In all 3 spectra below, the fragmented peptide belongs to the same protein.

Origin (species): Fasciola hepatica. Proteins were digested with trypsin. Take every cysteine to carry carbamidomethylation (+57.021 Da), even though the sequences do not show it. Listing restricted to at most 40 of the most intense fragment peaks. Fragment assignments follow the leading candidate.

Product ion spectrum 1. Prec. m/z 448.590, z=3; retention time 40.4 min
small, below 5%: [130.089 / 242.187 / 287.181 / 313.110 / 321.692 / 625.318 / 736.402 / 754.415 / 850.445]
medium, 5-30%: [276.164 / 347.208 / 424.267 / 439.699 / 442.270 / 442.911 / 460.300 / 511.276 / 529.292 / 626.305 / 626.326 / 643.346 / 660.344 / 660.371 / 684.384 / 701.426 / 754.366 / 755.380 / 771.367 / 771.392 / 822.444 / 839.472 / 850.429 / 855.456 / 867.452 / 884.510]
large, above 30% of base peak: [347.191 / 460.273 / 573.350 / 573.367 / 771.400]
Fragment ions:
| m/z | ion |
|---|---|
| 347.191 | y3+ +AEK |
| 460.273 | y4+ +L |
| 573.367 | y5+ +L |
| 287.181 | y5++ |
| 701.426 | y6+ +Q |
| 242.187 | b2+ +KL |
| 442.270 | b4+ +AE |
| 529.292 | b5+ +S |
| 643.346 | b6+ +N |
| 771.400 | b7+ +Q |
| 130.089 | y1-NH3+ |
| 684.384 | y6-NH3+ |
| 625.318 | b6-H2O+ |
| 626.305 | b6-NH3+ |
| 754.366 | b7-NH3+ |
| 867.452 | b8-NH3+ |
| 442.911 | precursor-NH3+++ |
Best hit: KLAESNQLLAEK - 0.99

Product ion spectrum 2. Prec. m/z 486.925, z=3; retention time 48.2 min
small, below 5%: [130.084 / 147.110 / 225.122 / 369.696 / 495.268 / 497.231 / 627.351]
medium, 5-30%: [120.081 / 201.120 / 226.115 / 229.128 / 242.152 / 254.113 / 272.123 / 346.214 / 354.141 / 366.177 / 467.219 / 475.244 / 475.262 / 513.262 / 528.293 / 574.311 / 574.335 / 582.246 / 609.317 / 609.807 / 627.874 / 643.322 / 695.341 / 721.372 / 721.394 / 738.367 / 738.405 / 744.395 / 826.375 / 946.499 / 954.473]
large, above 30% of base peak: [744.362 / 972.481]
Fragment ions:
| m/z | ion |
|---|---|
| 147.110 | y1+ +K |
| 346.214 | y3+ +AQ |
| 475.244 | y4+ +E |
| 574.311 | y5+ +V |
| 721.394 | y6+ +F |
| 946.499 | y8+ +PQ |
| 609.317 | y11++ +PSS |
| 242.152 | b2+ +IQ |
| 513.262 | b5+ +PSS |
| 738.367 | b7+ +PQ |
| 130.084 | y1-NH3+ |
| 229.128 | y4-H2O++ |
| 225.122 | b2-NH3+ |
| 254.113 | PSS-H2O internal |
| 272.123 | PSS internal |
| 497.231 | PSSPQ internal |
| 120.081 | immonium F |
Best hit: IQPSSPQFVEAQK - 0.99

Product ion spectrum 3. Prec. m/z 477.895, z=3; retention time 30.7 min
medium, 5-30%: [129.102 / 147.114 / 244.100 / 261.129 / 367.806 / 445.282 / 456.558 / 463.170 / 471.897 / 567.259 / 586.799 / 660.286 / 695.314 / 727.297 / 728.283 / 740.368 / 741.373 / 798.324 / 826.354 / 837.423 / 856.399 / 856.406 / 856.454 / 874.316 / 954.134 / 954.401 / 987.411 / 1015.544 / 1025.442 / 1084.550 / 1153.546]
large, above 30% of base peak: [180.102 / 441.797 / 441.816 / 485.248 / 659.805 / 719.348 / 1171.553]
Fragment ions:
| m/z | ion |
|---|---|
| 147.114 | y1+ +K |
| 445.282 | y4+ +VQA |
| 719.348 | y6+ +NC |
| 856.406 | y7+ +H |
| 485.248 | y8++ +L |
| 1171.553 | y10+ +SD |
| 659.805 | y11++ +M[Oxidation] |
| 261.129 | b2+ +LM[Oxidation] |
| 987.411 | b8+ |
| 129.102 | y1-H2O+ |
| 1153.546 | y10-H2O+ |
| 695.314 | b6-H2O+ |
| 471.897 | precursor-H2O+++ |
Best hit: LM[Oxidation]SDLHNCVQAK - 0.99

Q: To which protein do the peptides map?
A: Sh3-containing grb2 protein 1 (Endophilin II) (D915_000876, A0A4E0RJ90).

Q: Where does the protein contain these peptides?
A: KLAESNQLLAEK (9-20), IQPSSPQFVEAQK (177-189), LMSDLHNCVQAK (233-244).

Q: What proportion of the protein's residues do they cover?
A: 37 of the 351 residues, or 11%.